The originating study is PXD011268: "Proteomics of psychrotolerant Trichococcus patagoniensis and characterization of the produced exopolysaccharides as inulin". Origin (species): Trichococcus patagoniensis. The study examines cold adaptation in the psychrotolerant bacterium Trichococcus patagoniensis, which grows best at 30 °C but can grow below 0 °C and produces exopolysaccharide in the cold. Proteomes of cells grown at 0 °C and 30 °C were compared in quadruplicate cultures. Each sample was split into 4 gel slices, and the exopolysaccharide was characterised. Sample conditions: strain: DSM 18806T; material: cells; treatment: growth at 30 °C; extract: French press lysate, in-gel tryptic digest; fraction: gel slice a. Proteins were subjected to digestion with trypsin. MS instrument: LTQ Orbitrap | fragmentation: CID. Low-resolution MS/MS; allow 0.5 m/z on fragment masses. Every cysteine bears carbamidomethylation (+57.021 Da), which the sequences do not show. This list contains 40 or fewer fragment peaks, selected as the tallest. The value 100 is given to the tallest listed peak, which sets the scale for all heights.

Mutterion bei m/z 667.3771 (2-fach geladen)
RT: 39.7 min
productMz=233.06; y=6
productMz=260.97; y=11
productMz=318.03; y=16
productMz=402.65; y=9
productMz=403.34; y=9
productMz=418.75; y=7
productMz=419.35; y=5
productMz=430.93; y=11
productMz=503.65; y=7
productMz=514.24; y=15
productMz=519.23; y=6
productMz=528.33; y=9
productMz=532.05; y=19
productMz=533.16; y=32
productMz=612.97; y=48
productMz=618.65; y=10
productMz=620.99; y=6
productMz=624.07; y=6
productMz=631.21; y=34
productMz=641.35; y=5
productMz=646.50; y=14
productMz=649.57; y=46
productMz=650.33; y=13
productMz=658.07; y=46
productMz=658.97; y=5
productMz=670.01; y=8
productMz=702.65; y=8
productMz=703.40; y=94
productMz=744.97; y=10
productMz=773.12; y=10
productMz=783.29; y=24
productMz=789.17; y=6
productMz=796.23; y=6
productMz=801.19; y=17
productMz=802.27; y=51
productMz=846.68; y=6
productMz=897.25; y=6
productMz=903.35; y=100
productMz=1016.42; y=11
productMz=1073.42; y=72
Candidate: FLGLTVGLNTNGK 99%
Molecular formula: C60H100N16O18
Calculated mass: 1332.7402 Da
Error: -0.4 ppm
Intensity explained: 70%
Source protein: Protein translocase subunit SecA (secA, A0A2T5IMH3)
Organism: Trichococcus patagoniensis
Measured neutral mass: 1332.740 Da
Order not fixed by the main ion series: F1-L2, G3-L4, G7-L8, N9-K13
Peak labels: 233.06 a2+, 260.97 b2+, 318.03 y3+ or b3+, 430.93 b4+, 514.24 b5-H2O+, 528.33 y11-H2O++, 532.05 b5+, 533.16 y5+, 631.21 b6+, 658.07 precursor-H2O++, 703.40 y7+, 783.29 b8-H2O+, 801.19 b8+, 802.27 y8+, 897.25 b9-H2O+, 903.35 y9+, 1016.42 y10+ or b10+, 1073.42 y11+